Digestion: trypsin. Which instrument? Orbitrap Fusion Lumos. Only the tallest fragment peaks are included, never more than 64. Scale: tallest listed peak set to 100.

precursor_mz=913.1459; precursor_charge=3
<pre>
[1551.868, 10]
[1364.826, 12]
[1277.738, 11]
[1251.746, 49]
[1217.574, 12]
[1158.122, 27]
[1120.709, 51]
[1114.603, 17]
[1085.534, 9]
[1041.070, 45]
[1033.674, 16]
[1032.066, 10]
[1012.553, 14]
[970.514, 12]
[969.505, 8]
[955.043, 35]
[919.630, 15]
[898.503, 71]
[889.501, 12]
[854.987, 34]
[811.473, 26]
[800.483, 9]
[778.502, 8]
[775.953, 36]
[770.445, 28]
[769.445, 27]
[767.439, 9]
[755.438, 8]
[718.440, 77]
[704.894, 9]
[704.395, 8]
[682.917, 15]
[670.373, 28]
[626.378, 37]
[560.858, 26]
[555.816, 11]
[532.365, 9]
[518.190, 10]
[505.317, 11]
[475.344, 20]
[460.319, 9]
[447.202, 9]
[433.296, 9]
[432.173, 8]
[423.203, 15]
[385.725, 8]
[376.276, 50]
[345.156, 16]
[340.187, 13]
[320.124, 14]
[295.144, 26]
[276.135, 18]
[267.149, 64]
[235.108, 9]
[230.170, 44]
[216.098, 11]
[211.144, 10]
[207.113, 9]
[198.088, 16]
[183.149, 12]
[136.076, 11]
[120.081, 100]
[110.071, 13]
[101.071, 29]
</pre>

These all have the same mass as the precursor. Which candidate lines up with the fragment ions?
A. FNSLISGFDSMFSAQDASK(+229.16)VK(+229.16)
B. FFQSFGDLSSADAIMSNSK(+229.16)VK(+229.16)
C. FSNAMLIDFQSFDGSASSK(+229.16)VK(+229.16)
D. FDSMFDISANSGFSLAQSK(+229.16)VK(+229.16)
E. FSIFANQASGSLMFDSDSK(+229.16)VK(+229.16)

Candidate B. Ion matches (b and y): 4 for A, 23 for B, 5 for C, 4 for D and 5 for E.

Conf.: 99%
Annotation:
* 101.071 = imm. Q
* 120.081 = imm. F
* 198.088 = int QS-H2O
* 207.113 = int SF-CO
* 216.098 = int QS
* 230.170 = tag ion
* 235.108 = int SF
* 267.149 = a2
* 276.135 = int FQ
* 295.144 = b2
* 320.124 = int FGD
* 376.276 = y1
* 423.203 = b3
* 460.319 = y4^2+
* 475.344 = y2
* 560.858 = y6^2+
* 626.378 = y7^2+
* 682.917 = y8^2+
* 718.440 = y9^2+
* 767.439 = y10-NH3^2+
* 775.953 = y10^2+
* 811.473 = y11^2+
* 854.987 = y12^2+
* 889.501 = y13-H2O^2+
* 898.503 = y13^2+
* 919.630 = y4
* 955.043 = y14^2+
* 1012.553 = y15^2+
* 1032.066 = y16-H2O^2+
* 1033.674 = y5
* 1041.070 = y16^2+
* 1114.603 = y17^2+
* 1120.709 = y6
* 1158.122 = y18^2+
* 1251.746 = y7
* 1364.826 = y8